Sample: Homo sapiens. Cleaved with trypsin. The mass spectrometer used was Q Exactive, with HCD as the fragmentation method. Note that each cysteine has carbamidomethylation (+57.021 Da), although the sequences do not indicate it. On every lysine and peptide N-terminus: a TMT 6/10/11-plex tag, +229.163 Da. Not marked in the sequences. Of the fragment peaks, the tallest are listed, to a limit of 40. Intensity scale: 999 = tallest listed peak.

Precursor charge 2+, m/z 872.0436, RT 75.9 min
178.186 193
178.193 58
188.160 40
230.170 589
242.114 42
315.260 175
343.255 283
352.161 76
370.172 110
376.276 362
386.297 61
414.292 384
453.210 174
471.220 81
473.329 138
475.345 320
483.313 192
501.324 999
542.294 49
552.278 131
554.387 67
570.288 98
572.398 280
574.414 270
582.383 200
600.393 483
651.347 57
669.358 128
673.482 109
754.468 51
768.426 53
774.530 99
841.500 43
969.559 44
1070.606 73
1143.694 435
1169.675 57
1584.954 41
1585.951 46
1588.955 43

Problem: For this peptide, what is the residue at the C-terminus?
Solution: Lysine, K.

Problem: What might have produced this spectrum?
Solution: LASVPGSQTVVVK
Confidence: 0.99
Other possibilities: none

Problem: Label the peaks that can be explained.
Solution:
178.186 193 ?
178.193 58 ?
188.160 40 ?
230.170 589 tag ion
242.114 42 internal PGS
315.260 175 a_1
343.255 283 b_1
352.161 76 ?
370.172 110 internal PGSQ
376.276 362 y_1
386.297 61 a_2
414.292 384 b_2
453.210 174 ?
471.220 81 internal PGSQT
473.329 138 a_3
475.345 320 y_2
483.313 192 b_3-18
501.324 999 b_3
542.294 49 ?
552.278 131 ?
554.387 67 ?
570.288 98 internal PGSQTV
572.398 280 a_4
574.414 270 y_3
582.383 200 b_4-18
600.393 483 b_4
651.347 57 ?
669.358 128 ?
673.482 109 y_4
754.468 51 b_6
768.426 53 ?
774.530 99 y_5
841.500 43 b_7
969.559 44 b_8
1070.606 73 b_9
1143.694 435 y_9
1169.675 57 b_10
1584.954 41 ?
1585.951 46 ?
1588.955 43 ?

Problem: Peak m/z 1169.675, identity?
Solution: The ion observed at m/z 1169.675 is b_10. It represents the first 10 residues (LASVPGSQTV), charge 1+.

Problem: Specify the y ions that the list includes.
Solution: y1, y2, y3, y4, y5 and y9.

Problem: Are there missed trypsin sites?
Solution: Zero.

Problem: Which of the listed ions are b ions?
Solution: b1, b2, b3, b4, b6, b7, b8, b9 and b10.